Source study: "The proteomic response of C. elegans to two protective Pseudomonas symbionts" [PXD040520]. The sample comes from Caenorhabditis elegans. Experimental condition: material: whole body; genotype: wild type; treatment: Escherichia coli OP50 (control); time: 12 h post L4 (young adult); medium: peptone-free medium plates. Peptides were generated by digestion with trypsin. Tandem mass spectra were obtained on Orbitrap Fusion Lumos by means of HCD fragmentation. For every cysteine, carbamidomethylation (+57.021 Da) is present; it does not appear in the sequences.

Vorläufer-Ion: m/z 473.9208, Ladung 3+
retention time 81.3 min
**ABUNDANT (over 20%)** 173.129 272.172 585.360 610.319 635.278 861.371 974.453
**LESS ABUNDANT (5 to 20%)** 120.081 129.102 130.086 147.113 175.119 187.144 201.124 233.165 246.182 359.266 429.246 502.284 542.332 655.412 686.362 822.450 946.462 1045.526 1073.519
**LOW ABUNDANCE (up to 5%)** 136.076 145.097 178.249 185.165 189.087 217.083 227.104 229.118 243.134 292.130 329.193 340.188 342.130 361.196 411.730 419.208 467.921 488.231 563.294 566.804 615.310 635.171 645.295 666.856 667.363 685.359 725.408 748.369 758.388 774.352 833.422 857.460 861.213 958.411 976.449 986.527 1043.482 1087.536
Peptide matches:
* SLSEFRDPELVK (confidence 99%)
Formula: C63H102N16O21 | Precursor error: +0.0 ppm | Intensity explained: 50% | Bond coverage: 8 of 11 | From protein: Stress-induced-phosphoprotein 1 (sti-1, O16259) | Position in protein: 106-117 | Neutral mass: 1418.741 Da | Stretches of unproven order: F5-D7, P8-E9
Assignments: 120.081 is imm(F); 129.102 is y1-H2O; 130.086 is y1-NH3; 147.113 is y1; 173.129 is a2; 189.087 is internal SE-CO; 201.124 is b2; 217.083 is internal SE; 227.104 is internal PE; 243.134 is internal EL; 246.182 is y2; 340.188 is internal PEL; 342.130 is internal DPE; 359.266 is y3; 467.921 is prec-H2O(3+); 502.284 is y8(2+); 566.804 is y9(2+); 585.360 is y5; 610.319 is y10(2+); 666.856 is y11(2+); 667.363 is y11(2+) M+1; 986.527 is y8-NH3; 1043.482 is b9-H2O